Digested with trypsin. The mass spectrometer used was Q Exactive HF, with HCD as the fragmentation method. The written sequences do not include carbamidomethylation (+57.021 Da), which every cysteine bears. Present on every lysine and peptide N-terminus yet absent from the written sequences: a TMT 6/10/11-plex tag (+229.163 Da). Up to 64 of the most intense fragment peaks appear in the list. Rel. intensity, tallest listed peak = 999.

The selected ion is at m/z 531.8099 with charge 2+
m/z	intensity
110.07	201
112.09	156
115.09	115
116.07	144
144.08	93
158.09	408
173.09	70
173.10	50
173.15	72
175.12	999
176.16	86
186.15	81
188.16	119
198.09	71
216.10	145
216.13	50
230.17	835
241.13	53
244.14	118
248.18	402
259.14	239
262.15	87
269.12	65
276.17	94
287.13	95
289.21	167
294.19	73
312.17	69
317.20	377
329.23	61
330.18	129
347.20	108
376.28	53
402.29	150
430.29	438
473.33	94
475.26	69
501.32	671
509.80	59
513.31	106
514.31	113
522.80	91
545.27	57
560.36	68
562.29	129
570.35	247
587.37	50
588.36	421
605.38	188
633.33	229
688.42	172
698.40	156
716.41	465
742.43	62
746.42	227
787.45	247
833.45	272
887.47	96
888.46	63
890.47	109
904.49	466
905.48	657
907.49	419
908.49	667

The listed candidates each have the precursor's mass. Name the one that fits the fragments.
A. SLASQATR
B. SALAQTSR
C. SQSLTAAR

A

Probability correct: 99%
Fragment matches: imm. R-NH3 112.09, y1-NH3 158.09, internal AT 173.09, y1 175.12, internal SQ-H2O 198.09, internal SQ 216.10, intact tag 230.17, y2-NH3 259.14, internal ASQ-H2O 269.12, y2 276.17, internal ASQ 287.13, a1 289.21, b1 317.20, y3-NH3 330.18, y3 347.20, a2 402.29, b2 430.29, a3 473.33, y4 475.26, b3 501.32, prec-H2O 2+ 522.80, y5-NH3 545.27, a4 560.36, y5 562.29, b4-H2O 570.35, b4 588.36, y6 633.33, a5 688.42, b5-H2O 698.40, b5 716.41, y7 746.42, b6 787.45